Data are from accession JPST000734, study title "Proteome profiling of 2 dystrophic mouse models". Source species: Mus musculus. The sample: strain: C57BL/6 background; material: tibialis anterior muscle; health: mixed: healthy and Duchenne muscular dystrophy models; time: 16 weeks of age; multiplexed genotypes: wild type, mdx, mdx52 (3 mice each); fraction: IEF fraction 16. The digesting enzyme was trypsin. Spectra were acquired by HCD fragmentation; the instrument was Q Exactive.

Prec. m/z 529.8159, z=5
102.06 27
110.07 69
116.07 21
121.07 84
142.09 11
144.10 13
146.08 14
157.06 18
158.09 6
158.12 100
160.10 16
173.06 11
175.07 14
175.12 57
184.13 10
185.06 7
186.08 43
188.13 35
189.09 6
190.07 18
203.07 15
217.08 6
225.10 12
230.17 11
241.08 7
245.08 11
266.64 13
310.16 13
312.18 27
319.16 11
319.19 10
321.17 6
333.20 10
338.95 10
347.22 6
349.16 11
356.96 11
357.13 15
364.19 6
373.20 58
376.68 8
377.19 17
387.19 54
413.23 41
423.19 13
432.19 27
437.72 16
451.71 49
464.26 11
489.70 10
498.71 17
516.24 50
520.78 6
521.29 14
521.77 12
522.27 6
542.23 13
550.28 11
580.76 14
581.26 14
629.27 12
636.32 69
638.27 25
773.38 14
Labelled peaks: 175.12 (y1); 312.18 (y2); 413.23 (y3); 550.28 (y4); 319.16 (y5++); 376.68 (y6++); 498.71 (y8++); 542.23 (y9++); 636.32 (b3); 773.38 (b4); 387.19 (b4++); 451.71 (b5++); 516.24 (b6++); 580.76 (b7++); 638.27 (b8++); 158.09 (y1-NH3); 266.64 (y4-H2O++); 310.16 (y5-H2O++); 432.19 (y7-H2O++); 489.70 (y8-H2O++); 629.27 (b8-H2O++); 173.06 (internal DG); 175.07 (internal DS-CO); 185.06 (internal DS-H2O); 203.07 (internal DS); 217.08 (internal ED-CO); 225.10 (internal SH); 245.08 (internal ED); 102.06 (imm E); 110.07 (imm H); 230.17 (cleaved tag); 581.26 (b7++ 13C)
Possible peptides: {"[TMT6plex]-YQDHEEEDDGDSDEDSHTHR": 0.99}
PTMs: a TMT 6/10/11-plex tag on the N-terminus; Calculated mass: 2644.0385 Da; Matched intensity: 54%; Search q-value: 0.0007; Protein match: Histidine rich calcium binding protein (Hrc, G5E8J6); Protein's organism: Mus musculus; Neutral mass: 2644.043 Da